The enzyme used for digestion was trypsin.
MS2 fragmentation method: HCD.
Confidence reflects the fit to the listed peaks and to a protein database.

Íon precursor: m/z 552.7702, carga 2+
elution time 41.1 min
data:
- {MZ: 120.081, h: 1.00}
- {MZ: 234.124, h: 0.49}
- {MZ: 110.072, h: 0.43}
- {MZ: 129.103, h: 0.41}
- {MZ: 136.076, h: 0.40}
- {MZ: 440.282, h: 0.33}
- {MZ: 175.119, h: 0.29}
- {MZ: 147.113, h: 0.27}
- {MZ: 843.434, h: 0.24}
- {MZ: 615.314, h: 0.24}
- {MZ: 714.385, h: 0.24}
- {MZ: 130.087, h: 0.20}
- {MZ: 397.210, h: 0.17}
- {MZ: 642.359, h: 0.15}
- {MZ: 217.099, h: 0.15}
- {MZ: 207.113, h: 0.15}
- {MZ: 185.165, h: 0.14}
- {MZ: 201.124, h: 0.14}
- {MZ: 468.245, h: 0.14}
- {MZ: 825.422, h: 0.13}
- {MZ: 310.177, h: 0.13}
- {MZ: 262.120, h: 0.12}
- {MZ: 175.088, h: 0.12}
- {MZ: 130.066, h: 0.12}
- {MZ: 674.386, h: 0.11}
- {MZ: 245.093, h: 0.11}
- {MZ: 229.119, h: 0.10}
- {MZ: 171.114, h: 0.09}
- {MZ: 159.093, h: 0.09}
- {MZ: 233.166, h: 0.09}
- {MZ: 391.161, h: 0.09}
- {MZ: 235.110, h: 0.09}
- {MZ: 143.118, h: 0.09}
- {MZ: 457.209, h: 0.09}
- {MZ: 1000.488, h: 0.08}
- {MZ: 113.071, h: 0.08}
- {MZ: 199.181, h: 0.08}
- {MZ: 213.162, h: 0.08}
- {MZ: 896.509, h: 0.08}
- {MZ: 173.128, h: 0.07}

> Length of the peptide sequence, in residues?
Residue count: 9.

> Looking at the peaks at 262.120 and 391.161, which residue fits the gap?
Measured gap 129.041 versus residue mass 129.043: a match to glutamate (E).

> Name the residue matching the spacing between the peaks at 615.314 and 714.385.
The two peaks differ by 99.071; this matches valine (V), residue mass 99.068.

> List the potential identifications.
NFEVFASYK
Assignment confidence: 99%
Alternative assignments: none

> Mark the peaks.
immonium F: 120.08
a(2): 234.12
y(1)-H2O: 129.10
immonium Y: 136.08
y(1): 147.11
y(7): 843.43
y(5): 615.31
y(6): 714.39
y(1)-NH3: 130.09
y(3): 397.21
int(EV-CO): 201.12
y(4): 468.25
y(7)-H2O: 825.42
y(2): 310.18
b(2): 262.12
b(2)-NH3: 245.09
int(EV): 229.12
b(3): 391.16

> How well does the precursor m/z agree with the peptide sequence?
With a calculated m/z of 552.7717, the error comes to -2.6 ppm.

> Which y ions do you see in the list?
y1, y2, y3, y4, y5, y6 and y7.